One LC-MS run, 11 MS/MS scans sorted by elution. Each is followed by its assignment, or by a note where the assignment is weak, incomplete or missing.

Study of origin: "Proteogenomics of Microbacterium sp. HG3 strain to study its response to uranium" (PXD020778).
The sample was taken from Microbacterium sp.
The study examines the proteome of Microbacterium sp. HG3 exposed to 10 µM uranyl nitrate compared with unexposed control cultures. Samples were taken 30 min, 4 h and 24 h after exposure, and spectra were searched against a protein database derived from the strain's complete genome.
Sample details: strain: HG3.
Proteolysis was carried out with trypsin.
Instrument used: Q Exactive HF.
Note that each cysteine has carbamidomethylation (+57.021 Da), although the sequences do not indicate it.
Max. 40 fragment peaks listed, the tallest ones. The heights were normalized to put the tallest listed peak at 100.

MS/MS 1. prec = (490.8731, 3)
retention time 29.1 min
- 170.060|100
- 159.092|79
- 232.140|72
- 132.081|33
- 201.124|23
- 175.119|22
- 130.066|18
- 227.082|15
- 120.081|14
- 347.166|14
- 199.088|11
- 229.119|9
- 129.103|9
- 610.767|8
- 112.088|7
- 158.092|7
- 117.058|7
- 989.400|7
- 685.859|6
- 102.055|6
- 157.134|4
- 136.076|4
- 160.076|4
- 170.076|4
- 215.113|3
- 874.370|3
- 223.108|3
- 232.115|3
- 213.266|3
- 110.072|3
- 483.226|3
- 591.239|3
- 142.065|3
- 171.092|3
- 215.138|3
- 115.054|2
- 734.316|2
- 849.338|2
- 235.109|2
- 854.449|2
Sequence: WGM(ox)DFAREDDGR - 90%
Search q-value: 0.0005
Peaks accounted for:
| m/z | ion |
|---|---|
| 159.09 | W immonium |
| 232.14 | y2 |
| 175.12 | y1 |
| 120.08 | F immonium |
| 347.17 | y3 |
| 112.09 | R-NH3 immonium |
| 158.09 | y1-NH3 |
| 102.06 | E immonium |
| 215.11 | y2-NH3 |
| 483.23 | y8++ |
| 591.24 | y5 |

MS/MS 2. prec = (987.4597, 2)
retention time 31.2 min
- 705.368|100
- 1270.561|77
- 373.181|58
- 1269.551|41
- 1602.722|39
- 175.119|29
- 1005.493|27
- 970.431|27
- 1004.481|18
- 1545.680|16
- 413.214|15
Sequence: SERPHSFEPSDFGAPTGR - 60%
Peaks accounted for:
| m/z | ion |
|---|---|
| 705.37 | y7 |
| 373.18 | b3 |
| 1269.55 | b11 |
| 175.12 | y1 |
| 970.43 | b8 |
| 1004.48 | y10 |
| 413.21 | y4-NH3 |

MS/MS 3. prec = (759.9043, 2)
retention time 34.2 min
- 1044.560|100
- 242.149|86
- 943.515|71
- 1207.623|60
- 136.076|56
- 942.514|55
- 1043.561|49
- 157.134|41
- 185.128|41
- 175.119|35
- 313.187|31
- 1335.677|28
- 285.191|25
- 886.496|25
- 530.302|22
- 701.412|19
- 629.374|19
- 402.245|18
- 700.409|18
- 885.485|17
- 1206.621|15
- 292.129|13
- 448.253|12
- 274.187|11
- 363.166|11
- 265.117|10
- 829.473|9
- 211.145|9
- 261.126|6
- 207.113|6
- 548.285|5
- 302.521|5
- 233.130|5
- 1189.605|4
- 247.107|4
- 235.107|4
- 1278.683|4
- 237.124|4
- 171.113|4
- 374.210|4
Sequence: ALGAYTGGQAVQQVR - 99%
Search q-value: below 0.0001
Peaks accounted for:
| m/z | ion |
|---|---|
| 242.15 | b3 |
| 136.08 | Y immonium |
| 942.51 | y9 |
| 1043.56 | y10 |
| 157.13 | a2 |
| 185.13 | b2 |
| 175.12 | y1 |
| 313.19 | b4 |
| 285.19 | a4 |
| 530.30 | y4 |
| 629.37 | y5 |
| 402.25 | y3 |
| 700.41 | y6 |
| 885.49 | y8 |
| 1206.62 | y11 |
| 292.13 | internal GAY |
| 274.19 | y2 |
| 265.12 | internal YT |
| 207.11 | internal AY-CO |
| 1189.61 | y11-NH3 |
| 247.11 | internal YT-H2O |
| 235.11 | internal AY |
| 237.12 | internal YT-CO |
| 171.11 | internal LG |

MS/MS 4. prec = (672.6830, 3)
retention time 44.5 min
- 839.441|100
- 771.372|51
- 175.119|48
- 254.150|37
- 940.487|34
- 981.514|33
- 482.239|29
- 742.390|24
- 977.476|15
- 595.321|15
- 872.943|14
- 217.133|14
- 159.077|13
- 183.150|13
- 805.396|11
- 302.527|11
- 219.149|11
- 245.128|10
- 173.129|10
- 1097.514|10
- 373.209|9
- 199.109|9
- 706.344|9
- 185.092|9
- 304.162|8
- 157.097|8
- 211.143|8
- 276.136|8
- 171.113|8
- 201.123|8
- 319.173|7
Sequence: ASLPADREHVTPFLYSGR - 99%
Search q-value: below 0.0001
Peaks accounted for:
| m/z | ion |
|---|---|
| 839.44 | y7 |
| 175.12 | y1 |
| 254.15 | b3-H2O |
| 940.49 | y8 |
| 482.24 | y4 |
| 742.39 | y6 |
| 977.48 | b9 |
| 595.32 | y5 |
| 872.94 | y15++ |
| 217.13 | internal PF-CO |
| 159.08 | b2 |
| 183.15 | internal LP-CO |
| 245.13 | internal PF |
| 173.13 | internal SL-CO |
| 199.11 | internal TP |
| 211.14 | internal LP |
| 171.11 | internal TP-CO |
| 201.12 | internal SL |
| 319.17 | y3 |

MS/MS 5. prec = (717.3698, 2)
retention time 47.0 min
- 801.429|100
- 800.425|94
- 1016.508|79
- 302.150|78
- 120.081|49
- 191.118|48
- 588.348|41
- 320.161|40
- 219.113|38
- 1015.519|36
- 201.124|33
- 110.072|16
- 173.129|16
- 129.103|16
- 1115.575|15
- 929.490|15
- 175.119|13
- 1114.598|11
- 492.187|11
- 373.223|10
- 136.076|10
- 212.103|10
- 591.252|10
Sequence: AFTVSQPDTLAAGR - 90%
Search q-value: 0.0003
Peaks accounted for:
| m/z | ion |
|---|---|
| 800.43 | y8 |
| 302.15 | b3-H2O |
| 120.08 | F immonium |
| 191.12 | a2 |
| 588.35 | y6 |
| 320.16 | b3 |
| 219.11 | b2 |
| 1015.52 | y10 |
| 201.12 | internal TV |
| 173.13 | internal TV-CO |
| 175.12 | y1 |

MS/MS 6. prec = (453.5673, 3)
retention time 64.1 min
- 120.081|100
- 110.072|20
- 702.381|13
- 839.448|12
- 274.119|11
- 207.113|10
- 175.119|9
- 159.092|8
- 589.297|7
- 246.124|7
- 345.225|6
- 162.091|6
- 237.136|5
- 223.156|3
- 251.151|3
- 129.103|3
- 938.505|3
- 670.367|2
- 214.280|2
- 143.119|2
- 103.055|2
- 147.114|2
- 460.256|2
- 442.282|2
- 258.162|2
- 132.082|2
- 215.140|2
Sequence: FSWVHIEDVAR - 99%
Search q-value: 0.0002
Peaks accounted for:
| m/z | ion |
|---|---|
| 120.08 | F immonium |
| 110.07 | H immonium |
| 702.38 | y6 |
| 839.45 | y7 |
| 274.12 | internal SW |
| 207.11 | a2 |
| 175.12 | y1 |
| 159.09 | W immonium |
| 589.30 | y5 |
| 246.12 | internal SW-CO |
| 345.23 | y3 |
| 237.14 | internal VH |
| 223.16 | internal HI-CO |
| 251.15 | internal HI |
| 938.51 | y8 |
| 460.26 | y4 |

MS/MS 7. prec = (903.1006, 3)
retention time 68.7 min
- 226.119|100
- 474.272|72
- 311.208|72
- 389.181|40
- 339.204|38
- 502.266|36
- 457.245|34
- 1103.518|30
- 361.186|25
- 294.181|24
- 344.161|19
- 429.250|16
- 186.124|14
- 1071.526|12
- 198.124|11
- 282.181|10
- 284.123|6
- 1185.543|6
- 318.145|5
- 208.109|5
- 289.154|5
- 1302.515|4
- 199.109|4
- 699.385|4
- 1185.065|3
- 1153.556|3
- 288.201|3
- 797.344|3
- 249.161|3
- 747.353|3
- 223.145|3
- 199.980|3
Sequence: GPALYPEGITTDESQEDRIAEM(ox)IR - 60%
Peaks accounted for:
| m/z | ion |
|---|---|
| 226.12 | b3 |
| 474.27 | a5 |
| 311.21 | a4 |
| 339.20 | b4 |
| 502.27 | b5 |
| 1103.52 | y19++ |
| 1071.53 | y19-CH4SO++ |
| 198.12 | a3 |
| 282.18 | internal PAL |
| 284.12 | internal PEG |
| 208.11 | b3-H2O |
| 1185.07 | y20++ |
| 288.20 | y2 |

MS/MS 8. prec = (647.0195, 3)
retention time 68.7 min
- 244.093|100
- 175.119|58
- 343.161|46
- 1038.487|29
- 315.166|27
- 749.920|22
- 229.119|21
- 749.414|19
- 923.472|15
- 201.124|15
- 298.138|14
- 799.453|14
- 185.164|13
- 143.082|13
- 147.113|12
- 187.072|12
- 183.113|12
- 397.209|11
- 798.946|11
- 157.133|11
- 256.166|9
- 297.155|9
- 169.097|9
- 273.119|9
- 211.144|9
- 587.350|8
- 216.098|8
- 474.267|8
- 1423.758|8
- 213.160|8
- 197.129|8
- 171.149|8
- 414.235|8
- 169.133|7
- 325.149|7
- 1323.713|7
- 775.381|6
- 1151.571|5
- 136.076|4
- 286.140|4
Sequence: GGEVVGMPLRQEVIALDR - 90%
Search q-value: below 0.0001
Peaks accounted for:
| m/z | ion |
|---|---|
| 244.09 | b3 |
| 175.12 | y1 |
| 343.16 | b4 |
| 315.17 | a4 |
| 749.92 | y13++ isotope |
| 229.12 | internal EV |
| 749.41 | y13++ |
| 201.12 | internal EV-CO |
| 799.45 | y14++ isotope |
| 185.16 | internal VI-CO |
| 187.07 | internal GE |
| 798.95 | y14++ |
| 256.17 | internal VVG |
| 273.12 | y2-NH3 |
| 211.14 | internal PL |
| 587.35 | y5 |
| 216.10 | a3 |
| 474.27 | y4 |
| 213.16 | internal VI |
| 325.15 | b4-H2O |
| 286.14 | internal GEV |

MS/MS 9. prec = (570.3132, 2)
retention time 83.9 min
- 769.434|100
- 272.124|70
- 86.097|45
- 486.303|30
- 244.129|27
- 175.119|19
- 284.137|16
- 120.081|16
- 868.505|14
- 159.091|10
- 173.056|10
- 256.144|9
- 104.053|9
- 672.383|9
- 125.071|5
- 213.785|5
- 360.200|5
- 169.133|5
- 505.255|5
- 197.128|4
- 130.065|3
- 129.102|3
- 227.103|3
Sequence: DGVVPWPTLR - 99%
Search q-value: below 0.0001
Peaks accounted for:
| m/z | ion |
|---|---|
| 769.43 | y6 |
| 272.12 | b3 |
| 86.10 | L/I immonium |
| 486.30 | y4 |
| 244.13 | a3 |
| 175.12 | y1 |
| 284.14 | internal PW |
| 868.51 | y7 |
| 159.09 | W immonium |
| 173.06 | b2 |
| 256.14 | internal PW-CO |
| 672.38 | y5 |
| 169.13 | internal VP-CO |
| 197.13 | internal VP |

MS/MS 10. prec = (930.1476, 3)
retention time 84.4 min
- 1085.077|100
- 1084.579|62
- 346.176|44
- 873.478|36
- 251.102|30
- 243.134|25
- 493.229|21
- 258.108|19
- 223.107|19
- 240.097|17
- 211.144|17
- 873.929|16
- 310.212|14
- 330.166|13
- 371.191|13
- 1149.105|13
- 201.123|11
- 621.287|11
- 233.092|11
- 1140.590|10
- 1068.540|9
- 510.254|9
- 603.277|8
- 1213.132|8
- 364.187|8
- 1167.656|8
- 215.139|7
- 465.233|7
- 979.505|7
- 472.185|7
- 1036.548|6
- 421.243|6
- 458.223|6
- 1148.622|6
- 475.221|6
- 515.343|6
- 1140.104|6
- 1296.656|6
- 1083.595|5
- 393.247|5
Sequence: YSIEQPLVLGGAFAGAEPDQTEALRR - 90%
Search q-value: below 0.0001
Peaks accounted for:
| m/z | ion |
|---|---|
| 1085.08 | y21++ isotope |
| 1084.58 | y21++ |
| 346.18 | b3-H2O |
| 873.48 | y7 |
| 251.10 | b2 |
| 243.13 | internal IE |
| 493.23 | b4 |
| 258.11 | internal EQ |
| 223.11 | a2 |
| 240.10 | internal EQ-H2O |
| 211.14 | internal PL |
| 310.21 | internal PLV |
| 330.17 | internal SIE |
| 371.19 | internal IEQ |
| 201.12 | internal SI |
| 621.29 | b5 |
| 233.09 | b2-H2O |
| 1140.59 | b11-NH3 |
| 1068.54 | y9-NH3 |
| 603.28 | b5-H2O |
| 1213.13 | y23++ |
| 364.19 | b3 |
| 215.14 | internal IE-CO |
| 465.23 | a4 |
| 979.51 | y19++ |
| 458.22 | internal SIEQ |
| 1148.62 | y22++ |
| 475.22 | b4-H2O |
| 515.34 | y4 |
| 1140.10 | y22-NH3++ |

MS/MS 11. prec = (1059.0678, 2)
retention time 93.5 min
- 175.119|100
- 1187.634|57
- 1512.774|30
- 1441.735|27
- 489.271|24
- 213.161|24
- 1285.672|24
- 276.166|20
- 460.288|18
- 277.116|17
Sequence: VLFEVAGVDEELAREALTR - 90%
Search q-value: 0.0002
Peaks accounted for:
| m/z | ion |
|---|---|
| 175.12 | y1 |
| 1187.63 | y10 |
| 1512.77 | y14-NH3 |
| 1441.74 | y13-NH3 |
| 489.27 | b4 |
| 213.16 | b2 |
| 276.17 | y2 |
| 460.29 | y4 |
| 277.12 | internal FE |